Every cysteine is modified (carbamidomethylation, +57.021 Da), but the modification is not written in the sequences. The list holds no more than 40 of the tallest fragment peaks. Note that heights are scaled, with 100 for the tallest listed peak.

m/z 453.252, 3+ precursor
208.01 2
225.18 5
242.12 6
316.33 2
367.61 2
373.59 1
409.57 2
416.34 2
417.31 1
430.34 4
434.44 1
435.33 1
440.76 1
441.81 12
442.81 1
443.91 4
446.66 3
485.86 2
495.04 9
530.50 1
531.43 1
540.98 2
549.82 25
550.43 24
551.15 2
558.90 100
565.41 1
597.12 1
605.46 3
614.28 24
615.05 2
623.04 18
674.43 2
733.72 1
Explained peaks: 430.34 y7(2+), 495.04 y8(2+), 558.90 y9(2+), 623.04 y10(2+), 242.12 b2, 549.82 y9-18(2+), 225.18 b2-17
Sequences that fit:
1) LQQEIDRVTQK - 0.99
Share of listed intensity explained: 62%; Cleavages seen: 4 of 10; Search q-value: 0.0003; Protein: Valine--tRNA ligase (valS, A0ABY6HJ59); Residues: 831-841; Taxon: Acetobacterium wieringae; Neutral mass: 1356.734 Da; Residues whose order the peaks leave open: I5-K11

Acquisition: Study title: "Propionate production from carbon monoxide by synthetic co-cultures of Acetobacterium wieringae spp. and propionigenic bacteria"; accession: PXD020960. The study's record names Acetobacterium wieringae and Anaerotignum neopropionicum DSM 3847. The study asks how a synthetic co-culture of the carboxydotrophic acetogen Acetobacterium wieringae strain JM and the propionigenic Anaerotignum neopropionicum converts carbon monoxide into propionate. Co-cultures grown on CO with acetate were sampled for proteomics at the acetogenic phase (day 4) and at later propionigenic phases (days 11 and 15); gel lanes were cut into slices and measured separately. Recorded for this sample: strain: Acetobacterium wieringae strain JM + Anaerotignum neopropionicum DSM 3847; material: cell pellet; treatment: carbon monoxide with 20 mM acetate; medium: basal medium with 1 mM formate, 0.1 g/L yeast extract, 20 mM acetate, CO/N2/CO2 (50:30:20) headspace; time: day 4; extract: SDS lysate, in-gel trypsin digest; fraction: gel slice 1. Proteolytic enzyme: trypsin. Run on LTQ Orbitrap, fragmented with CID. MS2 resolution: low (0.5 m/z tolerance).